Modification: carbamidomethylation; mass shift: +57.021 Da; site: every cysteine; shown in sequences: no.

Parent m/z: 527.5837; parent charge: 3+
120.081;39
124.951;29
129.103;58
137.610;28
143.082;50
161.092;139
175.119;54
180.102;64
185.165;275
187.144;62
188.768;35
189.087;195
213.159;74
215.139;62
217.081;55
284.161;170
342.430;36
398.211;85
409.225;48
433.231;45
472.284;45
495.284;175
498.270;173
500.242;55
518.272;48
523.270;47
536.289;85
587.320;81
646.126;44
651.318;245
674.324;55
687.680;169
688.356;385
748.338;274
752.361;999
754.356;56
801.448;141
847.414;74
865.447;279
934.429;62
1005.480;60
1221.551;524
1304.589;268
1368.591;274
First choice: VLM(+15.99)SEASVHSDFSR
Posterior probability: 0.99
Mods: oxidation on M3
Elemental formula: C66H105N19O24S
Monoisotopic mass: 1579.7301 Da
Error: -0.5 ppm
Explained intensity: 33%
Residues the ladder does not order: V1-L2, S4-E5, H9-D11, F12-S13
Peak annotations:
ion	m/z
Imm-F	120.081
y1	175.119
a2	185.165
b2	213.159
y3	409.225
y6	748.338
y7	847.414
y8	934.429
y9	1005.480
y11	1221.551
y12-CH4SO	1304.589
y12	1368.591

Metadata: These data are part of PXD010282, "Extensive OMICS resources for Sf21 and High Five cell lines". The study's record names Spodoptera frugiperda and Trichoplusia ni. Sample conditions: strain: High Five; material: cells; extract: tryptic peptides, high pH reversed-phase prefractionated; method: MaxQuant Andromeda peak list, HCD FTMS. Digestion was done with trypsin. The peak lists were processed by MaxQuant, which moves fragments of known charge to their 1+ m/z.